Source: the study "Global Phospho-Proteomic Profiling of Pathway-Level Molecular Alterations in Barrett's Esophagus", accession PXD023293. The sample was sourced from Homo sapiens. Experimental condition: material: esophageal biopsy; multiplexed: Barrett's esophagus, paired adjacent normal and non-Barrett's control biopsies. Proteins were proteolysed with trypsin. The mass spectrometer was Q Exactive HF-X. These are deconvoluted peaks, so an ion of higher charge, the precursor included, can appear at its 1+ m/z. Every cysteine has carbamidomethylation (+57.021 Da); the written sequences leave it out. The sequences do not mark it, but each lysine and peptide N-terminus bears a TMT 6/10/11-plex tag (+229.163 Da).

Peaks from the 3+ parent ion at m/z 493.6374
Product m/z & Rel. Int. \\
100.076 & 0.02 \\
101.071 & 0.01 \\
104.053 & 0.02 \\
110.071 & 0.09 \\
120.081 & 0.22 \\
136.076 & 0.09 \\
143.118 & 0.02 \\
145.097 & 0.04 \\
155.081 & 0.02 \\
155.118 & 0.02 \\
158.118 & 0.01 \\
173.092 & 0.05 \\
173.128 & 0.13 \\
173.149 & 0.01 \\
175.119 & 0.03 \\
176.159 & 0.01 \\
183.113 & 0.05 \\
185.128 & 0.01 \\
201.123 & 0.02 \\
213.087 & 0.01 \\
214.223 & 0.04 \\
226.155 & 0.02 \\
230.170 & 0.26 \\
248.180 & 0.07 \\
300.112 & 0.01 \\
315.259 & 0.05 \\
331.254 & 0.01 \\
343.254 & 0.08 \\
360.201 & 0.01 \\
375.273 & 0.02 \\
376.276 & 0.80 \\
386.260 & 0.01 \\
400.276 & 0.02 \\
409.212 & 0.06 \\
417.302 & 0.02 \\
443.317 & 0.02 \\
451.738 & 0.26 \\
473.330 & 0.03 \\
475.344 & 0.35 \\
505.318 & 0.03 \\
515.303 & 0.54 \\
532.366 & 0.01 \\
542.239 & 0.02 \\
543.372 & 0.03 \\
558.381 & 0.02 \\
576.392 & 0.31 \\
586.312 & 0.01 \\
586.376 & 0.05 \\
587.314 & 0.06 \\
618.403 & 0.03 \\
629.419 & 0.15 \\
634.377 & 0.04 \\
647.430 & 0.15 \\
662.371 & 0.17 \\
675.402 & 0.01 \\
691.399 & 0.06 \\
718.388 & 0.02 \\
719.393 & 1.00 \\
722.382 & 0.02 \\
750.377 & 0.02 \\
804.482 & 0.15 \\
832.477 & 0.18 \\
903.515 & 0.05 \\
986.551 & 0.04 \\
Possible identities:
1. IGDFGLATVK, probability 0.99
Modified residues: only the fixed ones | Elemental formula: C63[13C]8H117N13[15N]2O18 | Calculated monoisotopic mass: 1477.8910 Da | Matched intensity: 80% | Cleavages seen: 9 of 9 | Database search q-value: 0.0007 | Residues the ladder does not order: none
Ions assigned:
F immonium: 120.081
int AT-CO: 145.097
int AT-H2O: 155.081
int AT: 173.092
int TV-CO: 173.128
int TV-H2O: 183.113
int LA: 185.128
int TV: 201.123
whole tag: 230.170
a1: 315.259
b1: 343.254
y1: 376.276
b2: 400.276
y2: 475.344
b3: 515.303
y3-H2O: 558.381
y3: 576.392
y4-H2O: 629.419
a4: 634.377
y4: 647.430
b4: 662.371
a5: 691.399
b5: 719.393
a6: 804.482
b6: 832.477
b7: 903.515
b8-H2O: 986.551